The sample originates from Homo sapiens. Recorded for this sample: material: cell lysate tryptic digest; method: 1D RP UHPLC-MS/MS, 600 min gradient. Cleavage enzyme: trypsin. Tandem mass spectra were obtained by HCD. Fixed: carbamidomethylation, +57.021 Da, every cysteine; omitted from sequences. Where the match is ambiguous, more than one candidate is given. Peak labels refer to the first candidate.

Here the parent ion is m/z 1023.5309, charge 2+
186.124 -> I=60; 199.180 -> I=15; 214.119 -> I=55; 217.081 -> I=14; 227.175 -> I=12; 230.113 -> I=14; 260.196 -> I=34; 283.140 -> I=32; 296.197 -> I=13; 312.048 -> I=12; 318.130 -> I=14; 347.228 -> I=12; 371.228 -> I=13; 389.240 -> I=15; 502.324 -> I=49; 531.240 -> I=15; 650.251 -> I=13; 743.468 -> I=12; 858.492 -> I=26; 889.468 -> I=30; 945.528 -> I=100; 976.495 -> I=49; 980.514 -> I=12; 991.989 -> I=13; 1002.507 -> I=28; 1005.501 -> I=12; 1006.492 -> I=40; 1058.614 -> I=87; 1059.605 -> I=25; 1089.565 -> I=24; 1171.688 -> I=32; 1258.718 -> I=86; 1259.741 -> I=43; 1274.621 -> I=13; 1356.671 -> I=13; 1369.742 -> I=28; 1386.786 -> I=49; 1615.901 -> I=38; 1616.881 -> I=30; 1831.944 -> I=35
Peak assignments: 260.196 y_2 +LK, 389.240 y_3 +E, 502.324 y_4 +L, 743.468 y_6 +QI, 858.492 y_7 +D, 945.528 y_8 +S, 1058.614 y_9 +L, 1171.688 y_10 +L, 1258.718 y_11 +S, 1386.786 y_12 +Q, 1615.901 y_14 +TQ, 1831.944 y_16 +SE, 214.119 b_2 +NV, 531.240 b_5 +SET, 371.228 y_3-H2O, 1369.742 y_12-NH3, 283.140 b_3-H2O, 186.124 a_2, 199.180 LL-CO internal, 217.081 SE internal, 227.175 LL internal, 230.113 TQ internal, 318.130 SET internal
Suggested sequence: NVSETQQSLLSDQILELK at M+1
Match probability: 55%
Competing matches: NVSETQ[Deamidated]QSLLSDQILELK, probability 35%
From protein: Ninein (NIN, Q8N4C6); Position in protein: 924-941